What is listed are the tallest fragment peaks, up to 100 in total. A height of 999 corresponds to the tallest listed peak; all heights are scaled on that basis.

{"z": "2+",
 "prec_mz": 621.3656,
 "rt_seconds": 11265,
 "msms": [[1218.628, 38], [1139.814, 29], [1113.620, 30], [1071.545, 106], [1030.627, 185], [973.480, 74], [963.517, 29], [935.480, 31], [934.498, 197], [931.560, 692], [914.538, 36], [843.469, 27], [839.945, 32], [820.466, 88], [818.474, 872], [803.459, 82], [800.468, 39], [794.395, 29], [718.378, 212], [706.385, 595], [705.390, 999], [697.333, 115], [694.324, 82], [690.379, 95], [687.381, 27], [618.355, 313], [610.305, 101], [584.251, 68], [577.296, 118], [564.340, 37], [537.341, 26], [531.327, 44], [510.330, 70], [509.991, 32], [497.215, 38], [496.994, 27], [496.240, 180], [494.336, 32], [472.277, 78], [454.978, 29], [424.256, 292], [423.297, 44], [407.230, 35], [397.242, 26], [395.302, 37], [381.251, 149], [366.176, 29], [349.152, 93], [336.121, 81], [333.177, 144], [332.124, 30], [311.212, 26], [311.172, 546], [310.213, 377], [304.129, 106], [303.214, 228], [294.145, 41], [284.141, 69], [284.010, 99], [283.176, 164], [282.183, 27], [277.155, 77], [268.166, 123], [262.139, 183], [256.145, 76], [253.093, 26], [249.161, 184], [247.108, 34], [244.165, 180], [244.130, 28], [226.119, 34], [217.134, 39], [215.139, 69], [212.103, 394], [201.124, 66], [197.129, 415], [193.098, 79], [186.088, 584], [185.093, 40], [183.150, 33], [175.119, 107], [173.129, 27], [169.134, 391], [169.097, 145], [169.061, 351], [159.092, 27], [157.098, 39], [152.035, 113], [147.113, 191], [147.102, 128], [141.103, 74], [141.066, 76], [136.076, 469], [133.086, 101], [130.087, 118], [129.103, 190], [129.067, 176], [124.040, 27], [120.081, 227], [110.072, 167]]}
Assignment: [+43.0058]-APVLLSSLDRK 99%
Modifications: carbamylation on the N-terminus | Monoisotopic mass: 1240.7139 Da | Share of listed intensity explained: 41% | Bonds covered: 9 of 10 | Protein: Prostaglandin F2 receptor negative regulator (PTGFRN, Q9P2B2) | Residues: 742-752 | Taxon: Homo sapiens | Neutral mass: 1240.717 Da
Assigned peaks: 129.10 (y1-H2O), 130.09 (y1-NH3), 147.11 (y1), 212.10 (b2), 283.18 (a3), 303.21 (y2), 310.21 (PVL internal), 311.17 (b3), 423.30 (PVLL internal), 424.26 (b4), 510.33 (PVLLS internal), 531.33 (y4), 537.34 (b5), 564.34 (y10^2+), 618.36 (y5), 687.38 (y6-H2O), 705.39 (y6), 800.47 (y7-H2O), 818.47 (y7), 914.54 (y8-NH3), 931.56 (y8), 1030.63 (y9)

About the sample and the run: The sample was obtained from Homo sapiens. Conditions of this sample: strain: HEK293T; material: cells; method: Q Exactive, data-dependent MS/MS. The peptides result from digestion with trypsin. Acquired with HCD fragmentation.